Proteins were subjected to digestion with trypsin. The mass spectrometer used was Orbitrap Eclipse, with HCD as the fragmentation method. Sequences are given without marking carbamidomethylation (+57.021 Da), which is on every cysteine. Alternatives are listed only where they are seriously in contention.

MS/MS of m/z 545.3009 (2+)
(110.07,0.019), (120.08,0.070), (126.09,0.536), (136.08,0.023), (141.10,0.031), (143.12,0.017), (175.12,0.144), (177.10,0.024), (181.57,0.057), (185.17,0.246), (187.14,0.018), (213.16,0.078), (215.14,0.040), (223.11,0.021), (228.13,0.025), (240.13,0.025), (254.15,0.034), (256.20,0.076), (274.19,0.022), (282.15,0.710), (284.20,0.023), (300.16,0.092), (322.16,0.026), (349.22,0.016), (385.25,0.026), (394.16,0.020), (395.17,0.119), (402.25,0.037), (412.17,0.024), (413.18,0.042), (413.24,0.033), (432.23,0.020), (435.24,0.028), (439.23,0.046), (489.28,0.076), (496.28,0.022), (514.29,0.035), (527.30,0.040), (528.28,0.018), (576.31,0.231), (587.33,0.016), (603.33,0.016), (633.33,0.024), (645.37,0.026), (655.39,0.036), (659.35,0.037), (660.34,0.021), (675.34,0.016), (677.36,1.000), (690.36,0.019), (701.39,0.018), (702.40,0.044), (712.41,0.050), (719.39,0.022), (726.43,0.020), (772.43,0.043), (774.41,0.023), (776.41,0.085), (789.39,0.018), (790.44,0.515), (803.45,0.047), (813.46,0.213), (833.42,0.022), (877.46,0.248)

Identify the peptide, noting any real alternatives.
  [Acetyl]-SK[Acetyl]ITSSQVR (secure)

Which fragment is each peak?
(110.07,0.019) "?", (120.08,0.070) "?", (126.09,0.536) "immonium K(ac)-NH3", (136.08,0.023) "?", (141.10,0.031) "?", (143.12,0.017) "immonium K(ac)", (175.12,0.144) "y1", (177.10,0.024) "?", (181.57,0.057) "?", (185.17,0.246) "?", (187.14,0.018) "int IT-CO", (213.16,0.078) "?", (215.14,0.040) "int IT", (223.11,0.021) "?", (228.13,0.025) "int QV", (240.13,0.025) "?", (254.15,0.034) "?", (256.20,0.076) "int K[Acetyl]I-CO", (274.19,0.022) "y2", (282.15,0.710) "b2-H2O", (284.20,0.023) "int K[Acetyl]I", (300.16,0.092) "b2", (322.16,0.026) "?", (349.22,0.016) "?", (385.25,0.026) "a3", (394.16,0.020) "?", (395.17,0.119) "?", (402.25,0.037) "y3", (412.17,0.024) "?", (413.18,0.042) "?", (413.24,0.033) "b3", (432.23,0.020) "?", (435.24,0.028) "?", (439.23,0.046) "?", (489.28,0.076) "y4", (496.28,0.022) "b4-H2O", (514.29,0.035) "b4", (527.30,0.040) "?", (528.28,0.018) "?", (576.31,0.231) "y5", (587.33,0.016) "?", (603.33,0.016) "?", (633.33,0.024) "?", (645.37,0.026) "?", (655.39,0.036) "?", (659.35,0.037) "y6-H2O", (660.34,0.021) "y6-NH3", (675.34,0.016) "?", (677.36,1.000) "y6", (690.36,0.019) "?", (701.39,0.018) "?", (702.40,0.044) "?", (712.41,0.050) "?", (719.39,0.022) "?", (726.43,0.020) "?", (772.43,0.043) "y7-H2O", (774.41,0.023) "?", (776.41,0.085) "?", (789.39,0.018) "?", (790.44,0.515) "y7", (803.45,0.047) "?", (813.46,0.213) "?", (833.42,0.022) "?", (877.46,0.248) "?"

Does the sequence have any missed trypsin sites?
None were missed.

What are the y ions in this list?
y1, y2, y3, y4, y5, y6 and y7.